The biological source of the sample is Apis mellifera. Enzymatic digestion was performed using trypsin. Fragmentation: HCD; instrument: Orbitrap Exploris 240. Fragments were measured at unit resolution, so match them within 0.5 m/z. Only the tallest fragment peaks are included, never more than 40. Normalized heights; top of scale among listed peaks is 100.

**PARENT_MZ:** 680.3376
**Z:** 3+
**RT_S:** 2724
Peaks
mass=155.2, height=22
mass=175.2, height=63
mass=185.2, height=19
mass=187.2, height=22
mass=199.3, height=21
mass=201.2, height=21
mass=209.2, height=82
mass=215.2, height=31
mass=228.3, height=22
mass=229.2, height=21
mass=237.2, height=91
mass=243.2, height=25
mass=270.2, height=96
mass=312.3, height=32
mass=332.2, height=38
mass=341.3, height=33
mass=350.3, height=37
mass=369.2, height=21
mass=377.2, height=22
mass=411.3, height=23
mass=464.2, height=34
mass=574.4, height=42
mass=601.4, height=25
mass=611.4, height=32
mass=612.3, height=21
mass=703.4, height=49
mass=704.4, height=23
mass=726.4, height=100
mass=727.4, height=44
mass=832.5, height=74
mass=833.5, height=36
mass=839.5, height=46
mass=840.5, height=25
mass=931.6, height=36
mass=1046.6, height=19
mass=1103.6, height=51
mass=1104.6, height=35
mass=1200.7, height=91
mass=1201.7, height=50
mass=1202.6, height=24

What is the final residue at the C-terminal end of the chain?
Arginine, i.e. R.

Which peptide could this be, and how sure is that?
HVINFDLPGDVEEYVHR, probability 99%

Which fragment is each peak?
175.2: y1+
209.2: a2+
237.2: b2+
312.3: y2+
332.2: b3-H2O+
350.3: b3+
411.3: y3+
464.2: b4+
574.4: y4+
611.4: b5+
703.4: y5+
704.4: y5+ M+1
726.4: b6+
727.4: b6+ M+1
832.5: y6+
833.5: y6+ M+1
839.5: b7+
840.5: b7+ M+1
931.6: y7+
1046.6: y8+
1103.6: y9+
1104.6: y9+ M+1
1200.7: y10+
1201.7: y10+ M+1

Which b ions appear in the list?
b2, b3, b4, b5, b6 and b7.

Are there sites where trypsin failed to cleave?
Count: 0.